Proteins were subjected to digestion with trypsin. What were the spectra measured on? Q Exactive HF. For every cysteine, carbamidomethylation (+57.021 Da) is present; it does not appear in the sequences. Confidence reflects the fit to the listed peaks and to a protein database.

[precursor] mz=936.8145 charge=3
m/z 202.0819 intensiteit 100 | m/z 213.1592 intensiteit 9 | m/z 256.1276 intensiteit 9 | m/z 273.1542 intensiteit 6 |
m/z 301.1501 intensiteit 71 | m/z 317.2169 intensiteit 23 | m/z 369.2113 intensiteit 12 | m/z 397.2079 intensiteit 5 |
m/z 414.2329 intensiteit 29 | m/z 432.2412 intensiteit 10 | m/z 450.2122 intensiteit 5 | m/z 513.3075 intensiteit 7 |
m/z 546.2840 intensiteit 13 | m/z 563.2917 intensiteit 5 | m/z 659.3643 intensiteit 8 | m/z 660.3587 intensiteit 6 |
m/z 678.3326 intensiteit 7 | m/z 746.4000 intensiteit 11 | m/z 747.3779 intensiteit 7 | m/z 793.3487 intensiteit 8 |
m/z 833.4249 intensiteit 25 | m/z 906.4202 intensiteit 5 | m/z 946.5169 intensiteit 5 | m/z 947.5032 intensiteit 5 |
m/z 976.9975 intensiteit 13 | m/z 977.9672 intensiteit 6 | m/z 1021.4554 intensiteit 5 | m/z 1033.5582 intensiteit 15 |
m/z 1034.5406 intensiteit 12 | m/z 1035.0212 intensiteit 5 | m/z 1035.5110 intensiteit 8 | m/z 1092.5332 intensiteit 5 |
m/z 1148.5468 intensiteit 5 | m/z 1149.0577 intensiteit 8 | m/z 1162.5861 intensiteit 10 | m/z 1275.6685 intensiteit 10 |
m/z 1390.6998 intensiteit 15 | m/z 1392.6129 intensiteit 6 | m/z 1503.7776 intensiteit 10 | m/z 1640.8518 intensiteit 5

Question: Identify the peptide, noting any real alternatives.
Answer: SNVLVLDDPTNHLDLESISSLNDGLK
Match confidence: high

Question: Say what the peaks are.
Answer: 317.2169 is y3, 432.2412 is y4, 546.2840 is y5, 659.3643 is y6, 746.4000 is y7, 833.4249 is y8, 946.5169 is y9, 1033.5582 is y10, 1162.5861 is y11, 1275.6685 is y12, 1390.6998 is y13, 1503.7776 is y14, 1640.8518 is y15, 976.9975 is y18 2+, 1148.5468 is y21 2+, 202.0819 is b2, 301.1501 is b3, 414.2329 is b4, 513.3075 is b5, 397.2079 is b4-NH3, 273.1542 is a3, 213.1592 is int. VL, 563.2917 is int. PTNHL, 1149.0577 is y21 2+ 13C

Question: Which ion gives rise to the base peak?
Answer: The annotation at m/z 202.0819 is b2, which stands for the first 2 residues (SN), charge 1+.

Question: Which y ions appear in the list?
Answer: y3, y4, y5, y6, y7, y8, y9, y10, y11, y12, y13, y14, y15, y18 and y21.

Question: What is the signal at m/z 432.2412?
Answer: The peak at m/z 432.2412 comes from y4, that is, the last 4 residues (DGLK), charge 1+.